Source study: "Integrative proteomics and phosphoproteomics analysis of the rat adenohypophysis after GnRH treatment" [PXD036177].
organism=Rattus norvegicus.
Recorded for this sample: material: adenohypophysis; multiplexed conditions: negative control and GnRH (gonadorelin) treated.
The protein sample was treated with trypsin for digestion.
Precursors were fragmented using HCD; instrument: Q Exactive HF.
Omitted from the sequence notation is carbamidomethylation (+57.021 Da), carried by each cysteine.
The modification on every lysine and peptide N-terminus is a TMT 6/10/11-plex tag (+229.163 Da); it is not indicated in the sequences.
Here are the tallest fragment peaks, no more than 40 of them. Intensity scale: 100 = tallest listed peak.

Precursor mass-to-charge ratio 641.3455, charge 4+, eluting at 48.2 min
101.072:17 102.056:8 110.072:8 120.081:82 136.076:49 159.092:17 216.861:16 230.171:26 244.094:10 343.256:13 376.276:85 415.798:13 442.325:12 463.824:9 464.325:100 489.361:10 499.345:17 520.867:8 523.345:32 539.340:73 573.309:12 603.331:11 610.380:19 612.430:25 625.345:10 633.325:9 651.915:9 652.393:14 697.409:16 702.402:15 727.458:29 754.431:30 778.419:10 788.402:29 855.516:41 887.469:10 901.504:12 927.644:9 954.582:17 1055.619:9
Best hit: IVGLDQVTGM(ox)TETAFGSAYK
ID confidence: very high, 99%
PTMs: oxidation on M10
Molecular formula: C108[13C]8H186N24[15N]2O36S
Calculated monoisotopic mass: 2561.3453 Da
Matched intensity: 63%
Bond coverage: 13 of 19
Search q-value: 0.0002
Organism: Rattus norvegicus
Precursor neutral mass: 2561.353 Da
Stretches of unproven order: T8-A14
Peak labels: 101.072 -> Imm-Q | 102.056 -> Imm-E | 120.081 -> Imm-F | 136.076 -> Imm-Y | 230.171 -> cleaved tag | 244.094 -> int DQ | 343.256 -> b(1) | 376.276 -> y(1) | 442.325 -> b(2) | 499.345 -> b(3) | 539.340 -> y(2) | 610.380 -> y(3) | 612.430 -> b(4) | 625.345 -> prec-CH4SO^4 | 697.409 -> y(4) | 727.458 -> b(5) | 754.431 -> y(5) | 855.516 -> b(6) | 901.504 -> y(6) | 954.582 -> b(7)